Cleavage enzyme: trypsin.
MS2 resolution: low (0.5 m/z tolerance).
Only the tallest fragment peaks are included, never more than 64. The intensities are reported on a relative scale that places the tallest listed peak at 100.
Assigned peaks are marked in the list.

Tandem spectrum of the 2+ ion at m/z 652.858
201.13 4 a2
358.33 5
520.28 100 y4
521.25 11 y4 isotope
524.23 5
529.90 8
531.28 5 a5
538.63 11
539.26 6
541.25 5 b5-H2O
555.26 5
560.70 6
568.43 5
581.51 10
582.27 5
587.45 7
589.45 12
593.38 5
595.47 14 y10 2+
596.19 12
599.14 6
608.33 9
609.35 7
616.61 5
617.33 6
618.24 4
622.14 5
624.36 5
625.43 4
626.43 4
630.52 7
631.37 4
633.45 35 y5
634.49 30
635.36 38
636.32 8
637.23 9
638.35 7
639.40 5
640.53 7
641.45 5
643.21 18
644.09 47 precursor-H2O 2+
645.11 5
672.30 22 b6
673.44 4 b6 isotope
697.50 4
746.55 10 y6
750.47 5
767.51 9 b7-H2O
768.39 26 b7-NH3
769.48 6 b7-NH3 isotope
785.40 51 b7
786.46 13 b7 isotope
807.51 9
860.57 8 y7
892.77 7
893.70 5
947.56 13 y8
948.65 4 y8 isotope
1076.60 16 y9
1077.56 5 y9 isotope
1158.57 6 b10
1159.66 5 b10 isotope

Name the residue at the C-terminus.
Lysine, K.

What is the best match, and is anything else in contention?
DIESNLLPLYK (99%)

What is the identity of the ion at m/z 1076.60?
m/z 1076.60 is due to y9, that is, the last 9 residues (ESNLLPLYK), charge 1+.

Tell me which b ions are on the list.
b6, b7 and b10.

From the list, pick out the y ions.
y4, y5, y6, y7, y8, y9 and y10.

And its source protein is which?
B box-type domain-containing protein (A0A8W8M519), residues 79 to 89; number of other genes with the same peptide: 5.